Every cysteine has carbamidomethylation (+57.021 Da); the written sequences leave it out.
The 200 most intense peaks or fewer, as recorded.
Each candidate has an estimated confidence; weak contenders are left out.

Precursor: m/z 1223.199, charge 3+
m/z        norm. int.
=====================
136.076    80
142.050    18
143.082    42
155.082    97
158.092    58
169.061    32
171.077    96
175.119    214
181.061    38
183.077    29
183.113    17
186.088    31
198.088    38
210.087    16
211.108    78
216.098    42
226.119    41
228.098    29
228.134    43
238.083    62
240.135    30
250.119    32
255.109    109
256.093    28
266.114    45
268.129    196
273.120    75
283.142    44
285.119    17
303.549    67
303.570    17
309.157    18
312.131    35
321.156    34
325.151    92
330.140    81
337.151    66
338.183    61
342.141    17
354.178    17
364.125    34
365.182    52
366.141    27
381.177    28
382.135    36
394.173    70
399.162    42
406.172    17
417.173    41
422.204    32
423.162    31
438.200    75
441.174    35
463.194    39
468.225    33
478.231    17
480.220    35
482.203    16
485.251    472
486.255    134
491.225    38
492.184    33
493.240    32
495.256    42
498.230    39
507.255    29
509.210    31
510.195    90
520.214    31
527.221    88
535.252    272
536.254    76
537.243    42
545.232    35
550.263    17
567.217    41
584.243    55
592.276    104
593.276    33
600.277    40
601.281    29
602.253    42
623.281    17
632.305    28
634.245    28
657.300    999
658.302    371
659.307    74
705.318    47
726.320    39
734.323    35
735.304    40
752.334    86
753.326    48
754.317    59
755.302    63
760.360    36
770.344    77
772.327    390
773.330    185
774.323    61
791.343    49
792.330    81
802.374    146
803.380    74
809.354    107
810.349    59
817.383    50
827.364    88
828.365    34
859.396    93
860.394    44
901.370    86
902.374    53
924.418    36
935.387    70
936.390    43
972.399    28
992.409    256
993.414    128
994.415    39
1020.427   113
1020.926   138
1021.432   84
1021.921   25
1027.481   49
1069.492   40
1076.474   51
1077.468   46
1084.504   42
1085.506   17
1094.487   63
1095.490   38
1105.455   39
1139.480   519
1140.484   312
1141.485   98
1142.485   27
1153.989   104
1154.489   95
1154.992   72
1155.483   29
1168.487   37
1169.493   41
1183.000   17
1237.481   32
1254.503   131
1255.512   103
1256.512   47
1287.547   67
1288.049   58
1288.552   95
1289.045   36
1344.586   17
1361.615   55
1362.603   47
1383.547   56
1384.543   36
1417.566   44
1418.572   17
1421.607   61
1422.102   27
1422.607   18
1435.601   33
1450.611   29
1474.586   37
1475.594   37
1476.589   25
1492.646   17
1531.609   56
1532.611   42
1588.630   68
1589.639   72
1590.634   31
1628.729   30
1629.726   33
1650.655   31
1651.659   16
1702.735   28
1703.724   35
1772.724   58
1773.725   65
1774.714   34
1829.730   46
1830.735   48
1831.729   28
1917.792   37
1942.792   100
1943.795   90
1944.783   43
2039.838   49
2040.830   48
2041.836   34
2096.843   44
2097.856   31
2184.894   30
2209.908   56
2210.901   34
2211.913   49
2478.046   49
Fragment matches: 175.119 y1 | 338.183 y2 | 485.251 y3 | 600.277 y4 | 657.300 y5 | 772.327 y6 | 935.387 y7 | 992.409 y8 | 1139.480 y9 | 1254.503 y10 | 1417.566 y11 | 1474.586 y12 | 1531.609 y13 | 1588.630 y14 | 1772.724 y16 | 1829.730 y17 | 1942.792 y18 | 2039.838 y19 | 1020.427 y19^2+ | 2209.908 y21 | 1105.455 y21^2+ | 1153.989 y22^2+ | 1287.547 y25^2+ | 273.120 b3 | 330.140 b4 | 417.173 b5 | 545.232 b6 | 602.253 b7 | 770.344 b9 | 827.364 b10 | 924.418 b11 | 1094.487 b13 | 1361.615 b16 | 1628.729 b19 | 158.092 y1-NH3 | 321.156 y2-NH3 | 468.225 y3-NH3 | 754.317 y6-H2O | 755.302 y6-NH3 | 1237.481 y10-NH3 | 255.109 b3-H2O | 256.093 b3-NH3 | 312.131 b4-H2O | 399.162 b5-H2O | 527.221 b6-H2O | 584.243 b7-H2O | 752.334 b9-H2O | 809.354 b10-H2O | 1076.474 b13-H2O | 1344.586 b16-NH3 | 143.082 int P[Oxidation]G-CO | 155.082 int GP | 171.077 int P[Oxidation]G | 183.113 int PP[Oxidation]-CO | 186.088 int QG | 198.088 int SQ-H2O | 211.108 int PP[Oxidation] | 216.098 int SQ | 226.119 int GPA | 268.129 int GPP[Oxidation] | 283.142 int QGP | 325.151 int GPP[Oxidation]G | 354.178 int QGPA | 365.182 int PP[Oxidation]GP | 381.177 int P[Oxidation]GPP[Oxidation] | 438.200 int P[Oxidation]GPP[Oxidation]G | 478.231 int PP[Oxidation]GPP[Oxidation] | 493.240 int PAGPP[Oxidation]G | 535.252 int PP[Oxidation]GPP[Oxidation]G | 136.076 imm. Y | 486.255 y3 iso1 | 536.254 int PP[Oxidation]GPP[Oxidation]G iso1 | 601.281 y4 iso1 | 658.302 y5 iso1 | 659.307 y5 iso2 | 773.330 y6 iso1 | 828.365 b10 iso1 | 936.390 y7 iso1 | 993.414 y8 iso1 | 994.415 y8 iso2 | 1020.926 y19^2+ iso1 | 1021.432 y19^2+ iso2 | 1077.468 b13-H2O iso1 | 1095.490 b13 iso1 | 1140.484 y9 iso1 | 1141.485 y9 iso2 | 1142.485 y9 iso3 | 1154.489 y22^2+ iso1 | 1154.992 y22^2+ iso2 | 1255.512 y10 iso1 | 1256.512 y10 iso2 | 1288.049 y25^2+ iso1 | 1288.552 y25^2+ iso2 | 1289.045 y25^2+ iso3 | 1418.572 y11 iso1 | 1475.594 y12 iso1 | 1476.589 y12 iso2 | 1532.611 y13 iso1 | 1589.639 y14 iso1 | 1590.634 y14 iso2 | 1629.726 b19 iso1 | 1773.725 y16 iso1 | 1774.714 y16 iso2 | 1830.735 y17 iso1 | 1831.729 y17 iso2 | 1943.795 y18 iso1 | 1944.783 y18 iso2 | 2040.830 y19 iso1 | 2041.836 y19 iso2 | 2210.901 y21 iso1 | 2211.913 y21 iso2
Leading candidate: GSQGSQGPAGPP[Oxidation]GPP[Oxidation]GPP[Oxidation]GPP[Oxidation]GPSGGGYDFGYDGDFYR
ID confidence: 0.70
Measured neutral mass: 3666.575 Da

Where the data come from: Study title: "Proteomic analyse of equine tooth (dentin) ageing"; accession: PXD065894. The sample was sourced from Equus caballus. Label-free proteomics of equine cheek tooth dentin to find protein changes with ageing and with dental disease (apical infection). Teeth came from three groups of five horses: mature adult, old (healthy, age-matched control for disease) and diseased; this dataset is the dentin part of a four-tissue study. Sample details: material: dentin. Proteolysis: trypsin. The experiment used Q Exactive HF as its mass spectrometer.